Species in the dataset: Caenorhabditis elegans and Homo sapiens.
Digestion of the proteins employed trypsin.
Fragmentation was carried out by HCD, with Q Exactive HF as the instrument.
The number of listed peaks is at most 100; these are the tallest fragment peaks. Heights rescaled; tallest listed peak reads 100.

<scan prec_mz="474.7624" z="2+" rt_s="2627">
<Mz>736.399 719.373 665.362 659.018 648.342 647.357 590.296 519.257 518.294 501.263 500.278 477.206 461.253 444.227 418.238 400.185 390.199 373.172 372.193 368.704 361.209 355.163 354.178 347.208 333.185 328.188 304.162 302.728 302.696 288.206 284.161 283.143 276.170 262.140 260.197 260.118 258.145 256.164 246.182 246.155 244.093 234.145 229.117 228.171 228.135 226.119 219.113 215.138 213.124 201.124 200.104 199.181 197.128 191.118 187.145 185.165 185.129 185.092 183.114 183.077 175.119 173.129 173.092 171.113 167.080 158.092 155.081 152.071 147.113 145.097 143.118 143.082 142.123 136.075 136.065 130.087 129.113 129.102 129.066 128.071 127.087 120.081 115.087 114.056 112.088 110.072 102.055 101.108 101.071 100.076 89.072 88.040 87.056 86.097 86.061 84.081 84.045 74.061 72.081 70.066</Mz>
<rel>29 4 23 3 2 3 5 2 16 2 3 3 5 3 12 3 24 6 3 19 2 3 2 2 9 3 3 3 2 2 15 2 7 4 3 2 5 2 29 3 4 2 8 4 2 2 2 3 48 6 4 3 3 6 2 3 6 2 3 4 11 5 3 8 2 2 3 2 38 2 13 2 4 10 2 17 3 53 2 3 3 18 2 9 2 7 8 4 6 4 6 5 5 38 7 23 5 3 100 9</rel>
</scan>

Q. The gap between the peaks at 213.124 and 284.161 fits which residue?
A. The gap comes to 71.037. The residue that fits is alanine (A), residue mass 71.037.

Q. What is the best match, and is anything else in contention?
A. (+42.01)-AVAFKNEK, probability 99%

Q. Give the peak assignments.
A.
- y1+ +K, 147.113
- y3+ +NE, 390.199
- y4+ +K, 518.294
- y5+ +F, 665.362
- y5++, 333.185
- y6+ +A, 736.399
- y6++, 368.704
- y7++ +V, 418.238
- b1+ +(+42.01)-A, 114.056
- b2+ +V, 213.124
- b3+ +A, 284.161
- y1-H2O+, 129.102
- y1-NH3+, 130.087
- y2-H2O+, 258.145
- y3-H2O+, 372.193
- y3-NH3+, 373.172
- y4-H2O+, 500.278
- y4-NH3+, 501.263
- y5-H2O+, 647.357
- y5-NH3+, 648.342
- y6-NH3+, 719.373
- a1+, 86.061
- a2+, 185.129
- a3+, 256.164
- VA-CO internal, 143.118
- VA internal, 171.113
- AF-CO internal, 191.118
- AF internal, 219.113
- NE internal, 244.093
- FK internal, 276.170
- AFK internal, 347.208
- AFKN internal, 461.253
- FKNE internal, 519.257
- imm V, 72.081
- imm E-H2O, 84.045
- imm K-NH3, 84.081
- imm N, 87.056
- imm K, 101.108
- imm E, 102.055
- imm F, 120.081

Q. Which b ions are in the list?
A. b1, b2 and b3.

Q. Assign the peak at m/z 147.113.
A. The ion at m/z 147.113 is y1+, corresponding to the last residue (K), charge 1+.

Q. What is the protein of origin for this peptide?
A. Small ribosomal subunit protein uS10 (rps-20, Q8WQA8, Caenorhabditis elegans), residues 2 to 9.

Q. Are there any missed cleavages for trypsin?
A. Missed cleavages: 1; C-terminal to K5.